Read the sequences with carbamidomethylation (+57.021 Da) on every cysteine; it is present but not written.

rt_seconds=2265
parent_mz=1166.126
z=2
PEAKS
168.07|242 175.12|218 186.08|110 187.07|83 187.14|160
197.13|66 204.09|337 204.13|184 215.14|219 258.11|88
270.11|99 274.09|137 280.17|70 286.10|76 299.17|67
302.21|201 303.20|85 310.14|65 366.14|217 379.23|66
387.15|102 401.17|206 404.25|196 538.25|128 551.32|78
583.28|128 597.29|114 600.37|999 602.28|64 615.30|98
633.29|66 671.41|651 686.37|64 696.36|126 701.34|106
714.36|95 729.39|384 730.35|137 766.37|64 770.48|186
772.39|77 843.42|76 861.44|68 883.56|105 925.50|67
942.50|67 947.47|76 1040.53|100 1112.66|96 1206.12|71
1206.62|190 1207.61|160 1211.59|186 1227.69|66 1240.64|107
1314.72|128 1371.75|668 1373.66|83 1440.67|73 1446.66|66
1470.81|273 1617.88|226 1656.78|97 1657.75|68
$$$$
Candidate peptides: {"TIIGDDVFVGSDSQLVAPVTIGK": 0.90}
Mods: none; Elemental formula: C104H171N25O35; Theoretical neutral mass: 2330.2369 Da; Bond coverage: 9 of 22; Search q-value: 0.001; Observed mass: 2330.237 Da; Order not fixed by the main ion series: T1-I2, I3-D6, S13-I21, G22-K23
Peaks accounted for:
| m/z | ion |
|---|---|
| 204.13 | y2 +GK |
| 1112.66 | y11 |
| 1227.69 | y12 +D |
| 1314.72 | y13 +S |
| 1371.75 | y14 +G |
| 686.37 | y14(2+) |
| 1470.81 | y15 +V |
| 1617.88 | y16 +F |
| 215.14 | b2 +TI |
| 615.30 | b6 |
| 714.36 | b7 +V |
| 861.44 | b8 +F |
| 197.13 | b2-H2O |
| 597.29 | b6-H2O |
| 696.36 | b7-H2O |
| 843.42 | b8-H2O |
| 187.14 | a2 |
| 387.15 | internal-GDDV |
| 401.17 | internal-IGDD |

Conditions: The protease used was trypsin. The peptide ions were fragmented by HCD; the mass spectrometer was Q Exactive HF.